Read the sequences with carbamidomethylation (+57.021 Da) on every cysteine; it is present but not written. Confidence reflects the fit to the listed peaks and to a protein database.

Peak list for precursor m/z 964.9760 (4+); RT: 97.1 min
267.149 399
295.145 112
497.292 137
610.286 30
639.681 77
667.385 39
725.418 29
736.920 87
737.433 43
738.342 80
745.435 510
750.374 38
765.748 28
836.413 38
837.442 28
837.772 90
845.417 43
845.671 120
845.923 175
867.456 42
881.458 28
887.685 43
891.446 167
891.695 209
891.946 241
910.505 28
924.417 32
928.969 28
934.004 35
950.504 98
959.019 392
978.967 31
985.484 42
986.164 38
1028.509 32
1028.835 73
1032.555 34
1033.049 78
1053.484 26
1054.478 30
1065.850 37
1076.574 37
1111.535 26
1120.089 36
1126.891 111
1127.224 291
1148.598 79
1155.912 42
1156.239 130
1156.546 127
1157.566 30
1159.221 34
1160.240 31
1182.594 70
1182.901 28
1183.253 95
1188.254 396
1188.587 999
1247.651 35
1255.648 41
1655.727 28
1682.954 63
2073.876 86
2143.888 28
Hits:
1. FFPSPAQEGAWESQGSSFPSQDPVLGLREPARPER - 90%
Modifications: none
Intensity explained: 70%
Cleavages seen: 10 of 34
Taxon: Homo sapiens
Measured neutral mass: 3855.875 Da
Ions assigned:
267.149 399 a2
295.145 112 b2
497.292 137 y13+++
610.286 30 internal PSPAQE
639.681 77 y17+++
667.385 39 ?
725.418 29 y6
736.920 87 y13-NH3++
737.433 43 ?
738.342 80 ?
745.435 510 y13++
750.374 38 ?
765.748 28 y21+++
836.413 38 ?
837.442 28 y23+++
837.772 90 ?
845.417 43 ?
845.671 120 ?
845.923 175 ?
867.456 42 ?
881.458 28 ?
887.685 43 ?
891.446 167 y33++++
891.695 209 y33++++ iso1
891.946 241 y33++++ iso2
910.505 28 y16++
924.417 32 ?
928.969 28 ?
934.004 35 ?
950.504 98 y17-NH3++
959.019 392 y17++
978.967 31 ?
985.484 42 ?
986.164 38 ?
1028.509 32 ?
1028.835 73 ?
1032.555 34 y18++
1033.049 78 y18++ iso1
1053.484 26 ?
1054.478 30 ?
1065.850 37 ?
1076.574 37 ?
1111.535 26 ?
1120.089 36 ?
1126.891 111 y31+++
1127.224 291 y31+++ iso1
1148.598 79 ?
1155.912 42 y32+++
1156.239 130 y32+++ iso1
1156.546 127 ?
1157.566 30 ?
1159.221 34 ?
1160.240 31 ?
1182.594 70 ?
1182.901 28 ?
1183.253 95 ?
1188.254 396 y33+++
1188.587 999 y33+++ iso1
1247.651 35 ?
1255.648 41 y23++
1655.727 28 ?
1682.954 63 ?
2073.876 86 ?
2143.888 28 ?

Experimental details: Sample: Homo sapiens. Recorded for this sample: treatment: SP1 motif DNA; method: label-free; reduction/alkylation: TCEP and MMTS. Digestion of the proteins employed trypsin. MS2 fragmentation method: HCD.